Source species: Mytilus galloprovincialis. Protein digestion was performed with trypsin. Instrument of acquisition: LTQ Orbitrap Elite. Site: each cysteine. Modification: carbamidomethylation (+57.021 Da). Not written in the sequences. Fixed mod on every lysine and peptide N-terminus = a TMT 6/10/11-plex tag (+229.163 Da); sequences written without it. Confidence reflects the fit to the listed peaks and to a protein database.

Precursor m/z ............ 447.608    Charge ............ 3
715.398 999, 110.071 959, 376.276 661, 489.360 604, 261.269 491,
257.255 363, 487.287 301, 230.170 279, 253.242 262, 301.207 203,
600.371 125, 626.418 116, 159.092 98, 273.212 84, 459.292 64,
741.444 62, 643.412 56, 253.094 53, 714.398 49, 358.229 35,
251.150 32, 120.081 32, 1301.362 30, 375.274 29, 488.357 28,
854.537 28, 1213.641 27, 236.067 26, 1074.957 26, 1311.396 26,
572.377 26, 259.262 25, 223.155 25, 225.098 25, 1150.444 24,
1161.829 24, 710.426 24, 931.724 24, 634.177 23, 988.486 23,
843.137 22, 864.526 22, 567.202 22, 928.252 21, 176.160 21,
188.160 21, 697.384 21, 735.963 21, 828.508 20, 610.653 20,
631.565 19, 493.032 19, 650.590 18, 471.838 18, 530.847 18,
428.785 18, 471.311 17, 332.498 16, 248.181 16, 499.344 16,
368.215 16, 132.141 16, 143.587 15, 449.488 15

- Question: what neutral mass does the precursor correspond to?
  1339.802 Da, where the mass equals 3 times (m/z − 1.00728).

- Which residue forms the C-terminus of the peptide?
  Lysine, i.e. K.

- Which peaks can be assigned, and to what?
  715.398 = b4 | 110.071 = imm(H) | 376.276 = y1 | 489.360 = y2 | 487.287 = b2 | 230.170 = intact tag | 301.207 = b1 | 600.371 = b3 | 626.418 = y3 | 159.092 = imm(W) | 273.212 = a1 | 459.292 = a2 | 741.444 = y4 | 253.094 = internal DH | 251.150 = internal HL | 854.537 = y5 | 572.377 = a3 | 223.155 = internal HL-CO | 225.098 = internal DH-CO | 697.384 = b4-H2O

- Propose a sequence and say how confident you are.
  AWLDHLK
Conf.: 0.99

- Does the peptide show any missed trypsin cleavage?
  The peptide contains none.